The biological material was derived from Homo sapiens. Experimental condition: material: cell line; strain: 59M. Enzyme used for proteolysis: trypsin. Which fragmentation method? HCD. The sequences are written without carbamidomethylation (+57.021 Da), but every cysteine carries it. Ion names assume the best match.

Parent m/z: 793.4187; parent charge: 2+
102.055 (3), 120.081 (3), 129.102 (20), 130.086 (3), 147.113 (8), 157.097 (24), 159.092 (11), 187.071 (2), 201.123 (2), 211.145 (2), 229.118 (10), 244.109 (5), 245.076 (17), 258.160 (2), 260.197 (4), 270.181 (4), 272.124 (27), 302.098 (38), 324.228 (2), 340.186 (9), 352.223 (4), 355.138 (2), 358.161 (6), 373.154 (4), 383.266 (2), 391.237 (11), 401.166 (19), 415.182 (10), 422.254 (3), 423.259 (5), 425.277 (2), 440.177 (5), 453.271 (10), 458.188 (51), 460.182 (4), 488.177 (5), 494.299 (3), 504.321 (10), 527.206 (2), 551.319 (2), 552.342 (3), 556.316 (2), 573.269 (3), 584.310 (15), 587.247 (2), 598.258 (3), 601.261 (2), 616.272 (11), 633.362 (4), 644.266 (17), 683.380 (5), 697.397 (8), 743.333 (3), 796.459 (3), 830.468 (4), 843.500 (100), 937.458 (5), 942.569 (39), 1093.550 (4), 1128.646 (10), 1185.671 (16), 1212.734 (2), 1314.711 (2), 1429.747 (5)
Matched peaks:
y1 +K	147.11
y2 +I	260.20
y3 +M	391.24
y4 +I	504.32
y5 +E	633.36
y7 +PL	843.50
y7²⁺	422.25
y8 +V	942.57
y9 +W	1128.65
y10 +G	1185.67
y11 +E	1314.71
y12 +D	1429.75
b1 +(carb)-L	157.10
b2 +D	272.12
b3 +E	401.17
b4 +G	458.19
b5 +W	644.27
b6 +V	743.33
y1-NH3	130.09
y9-NH3²⁺	556.32
b4-H2O	440.18
a1	129.10
a5	616.27
EG internal	187.07
PL internal	211.15
GW internal	244.11
DE internal	245.08
DEG internal	302.10
PLE internal	340.19
PLEI internal	453.27
DEGW internal	488.18
PLEIM internal	584.31
PLEIMI internal	697.40
Imm-E	102.06
Imm-W	159.09
Putative IDs:
  (carb)-LDEGWVPLEIMIK: 0.99
PTMs: carbamylation on the N-terminus
Formula: C73H116N16O21S
Error: +0.4 ppm
Protein: Lupus La protein (SSB, P05455)
Protein positions: 42-54
Taxon: Homo sapiens
Neutral mass: 1584.823 Da
Residues the ladder does not order: P7-L8